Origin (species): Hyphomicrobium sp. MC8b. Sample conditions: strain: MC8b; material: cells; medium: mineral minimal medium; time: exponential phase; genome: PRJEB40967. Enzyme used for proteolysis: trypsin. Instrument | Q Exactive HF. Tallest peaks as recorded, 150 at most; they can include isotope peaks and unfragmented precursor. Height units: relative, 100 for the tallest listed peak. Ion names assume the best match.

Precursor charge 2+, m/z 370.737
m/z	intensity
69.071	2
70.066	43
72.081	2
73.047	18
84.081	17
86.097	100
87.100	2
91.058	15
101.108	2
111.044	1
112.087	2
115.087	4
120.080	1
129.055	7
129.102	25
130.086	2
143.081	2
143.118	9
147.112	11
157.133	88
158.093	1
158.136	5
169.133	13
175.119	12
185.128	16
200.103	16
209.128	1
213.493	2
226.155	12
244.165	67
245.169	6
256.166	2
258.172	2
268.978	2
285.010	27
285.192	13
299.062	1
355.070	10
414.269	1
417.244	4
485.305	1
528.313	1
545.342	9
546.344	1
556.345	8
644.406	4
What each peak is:
147.112  y1
244.165  y2
414.269  y4
485.305  y5
556.345  y6
185.128  b2
256.166  b3
129.102  y1-H2O
130.086  y1-NH3
226.155  y2-H2O
157.133  a2
115.087  int AA-CO
143.081  int AA
200.103  int AAG
70.066  imm(P)
84.081  imm(K-NH3)
86.097  imm(L/I)
101.108  imm(K)
87.100  imm(L/I) isotope
158.136  a2 isotope
245.169  y2 isotope
Top candidate: AIAAGIPK (prob. 98%)
Molecular formula: C34H61N9O9
Calculated monoisotopic mass: 739.4592 Da
Intensity explained: 73%
Bonds covered: 5 of 7
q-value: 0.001
Observed mass: 739.459 Da
Order not fixed by the main ion series: A1-I2, G5-I6